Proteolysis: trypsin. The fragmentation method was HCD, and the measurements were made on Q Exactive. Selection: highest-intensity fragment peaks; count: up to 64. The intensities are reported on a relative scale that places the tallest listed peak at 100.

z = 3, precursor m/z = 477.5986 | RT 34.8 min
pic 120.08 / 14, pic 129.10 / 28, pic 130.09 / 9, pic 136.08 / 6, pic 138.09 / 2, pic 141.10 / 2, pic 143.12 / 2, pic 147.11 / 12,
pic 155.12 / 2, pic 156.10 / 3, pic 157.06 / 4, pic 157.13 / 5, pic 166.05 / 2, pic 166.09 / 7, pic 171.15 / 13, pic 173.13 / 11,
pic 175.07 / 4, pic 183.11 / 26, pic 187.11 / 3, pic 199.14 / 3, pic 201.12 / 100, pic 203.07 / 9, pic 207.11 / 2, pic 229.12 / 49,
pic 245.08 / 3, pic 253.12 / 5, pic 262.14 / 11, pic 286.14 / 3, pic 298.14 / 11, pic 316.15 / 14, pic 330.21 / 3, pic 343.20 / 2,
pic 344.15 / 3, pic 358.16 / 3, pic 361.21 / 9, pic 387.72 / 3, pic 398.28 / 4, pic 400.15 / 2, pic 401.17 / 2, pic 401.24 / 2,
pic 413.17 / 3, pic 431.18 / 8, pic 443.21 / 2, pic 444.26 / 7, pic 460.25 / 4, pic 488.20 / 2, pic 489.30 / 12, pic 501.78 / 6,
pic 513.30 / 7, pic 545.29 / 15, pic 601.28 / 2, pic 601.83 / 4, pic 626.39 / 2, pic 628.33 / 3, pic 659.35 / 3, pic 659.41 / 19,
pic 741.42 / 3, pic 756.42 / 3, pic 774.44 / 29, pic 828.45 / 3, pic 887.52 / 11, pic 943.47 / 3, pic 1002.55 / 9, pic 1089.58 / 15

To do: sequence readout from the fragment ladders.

For precursor m/z 477.5986 and charge 3+: neutral mass 1429.774 Da.

y-ion ladder, read starting at the C-terminus, from H2O plus a proton (19.018):
y1 147.11: +128.09 = K
y2 262.14: +115.03 = D
y3 361.21: +99.07 = V
y4 489.30: +128.09 = K
y6 659.41: +170.11 = maybe A + V, or G + L/I; order not shown
y7 774.44: +115.03 = D
y8 887.52: +113.08 = L/I
y9 1002.55: +115.03 = D
y10 1089.58: +87.03 = S
What remains between the final y ion and the whole peptide (MH+)? 341.20 = a gap that this step does not resolve

These steps get as far as [341.20 Da]SDLD[170.11 Da]KVDK, leaving the gaps open. Read L as L or I.

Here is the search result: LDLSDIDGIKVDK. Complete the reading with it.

341.20: LDL, 341.195 by calculation
170.11: GI, 170.106 by calculation
Calculated mass 1429.766 Da; observed 1429.774 Da.

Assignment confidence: 99%
Peak annotations: y1-H2O (129.10), y1-NH3 (130.09), y1 (147.11), internal-SD-CO (175.07), a2 (201.12), internal-SD (203.07), b2 (229.12), y2 (262.14), internal-IDG (286.14), internal-DLS-H2O (298.14), internal-DLS (316.15), y6++ (330.21), y3-H2O (343.20), internal-DID (344.15), y3 (361.21), y7++ (387.72), internal-GIKV (398.28), internal-DIDG (401.17), internal-DLSD (431.18), y8++ (444.26), y4 (489.30), y9++ (501.78), y10++ (545.29), y11++ (601.83), y12++ (659.35), y6 (659.41), y7-H2O (756.42), y7 (774.44), y8 (887.52), y9 (1002.55), y10 (1089.58)